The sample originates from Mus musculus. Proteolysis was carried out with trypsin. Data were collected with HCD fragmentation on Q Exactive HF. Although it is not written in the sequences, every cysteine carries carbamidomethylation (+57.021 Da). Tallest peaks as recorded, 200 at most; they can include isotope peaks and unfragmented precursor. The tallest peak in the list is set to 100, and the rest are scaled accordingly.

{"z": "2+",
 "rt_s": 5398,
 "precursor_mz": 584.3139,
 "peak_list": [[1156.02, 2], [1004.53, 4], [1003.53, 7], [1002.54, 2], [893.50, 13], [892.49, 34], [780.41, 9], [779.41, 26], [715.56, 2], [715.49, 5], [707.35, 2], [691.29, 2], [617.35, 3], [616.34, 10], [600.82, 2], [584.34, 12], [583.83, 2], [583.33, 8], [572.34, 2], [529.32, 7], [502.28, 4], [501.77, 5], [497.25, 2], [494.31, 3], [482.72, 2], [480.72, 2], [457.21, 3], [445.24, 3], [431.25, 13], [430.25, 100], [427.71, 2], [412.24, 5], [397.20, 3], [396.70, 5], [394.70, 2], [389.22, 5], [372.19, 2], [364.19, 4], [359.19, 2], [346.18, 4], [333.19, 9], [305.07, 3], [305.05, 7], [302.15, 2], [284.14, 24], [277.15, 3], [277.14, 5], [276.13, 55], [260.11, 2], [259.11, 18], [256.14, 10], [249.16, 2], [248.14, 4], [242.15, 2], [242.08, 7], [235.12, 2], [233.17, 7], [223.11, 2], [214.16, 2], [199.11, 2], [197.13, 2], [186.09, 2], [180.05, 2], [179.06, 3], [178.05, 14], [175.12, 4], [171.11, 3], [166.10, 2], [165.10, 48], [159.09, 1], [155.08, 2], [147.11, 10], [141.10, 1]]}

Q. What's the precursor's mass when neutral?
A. Taking the proton mass 1.00728 off the m/z and then multiplying by 2 gives 1166.613 Da.

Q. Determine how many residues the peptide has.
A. A total of 9 residues.

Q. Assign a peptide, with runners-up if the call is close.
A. FQIYSVPWK
Estimated confidence: very strong, 99%
Lower-ranked matches: none found

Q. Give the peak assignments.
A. {"147.11": "y1", "159.09": "immonium W", "197.13": "int. VP", "214.16": "int. QI-CO", "242.15": "int. QI", "248.14": "a2", "249.16": "int. IY-CO", "256.14": "int. PW-CO", "259.11": "b2-NH3", "260.11": "b2-NH3 M+1", "276.13": "b2", "277.14": "b2 M+1", "277.15": "int. IY", "284.14": "int. PW", "333.19": "y2", "346.18": "int. IYS-H2O", "364.19": "int. IYS", "372.19": "b3-NH3", "389.22": "b3", "412.24": "y3-H2O", "430.25": "y3", "431.25": "y3 M+1", "501.77": "y8-H2O^2", "502.28": "y8-H2O^2 M+1", "529.32": "y4", "616.34": "y5", "617.35": "y5 M+1", "779.41": "y6", "780.41": "y6 M+1", "892.49": "y7", "893.50": "y7 M+1", "1002.54": "y8-H2O", "1003.53": "y8-NH3", "1004.53": "y8-NH3 M+1"}

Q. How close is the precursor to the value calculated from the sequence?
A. Computed m/z 584.3135, giving +0.7 ppm error.

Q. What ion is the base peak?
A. m/z 430.25 is assigned as y3, that is, the last 3 residues (PWK), charge 1+.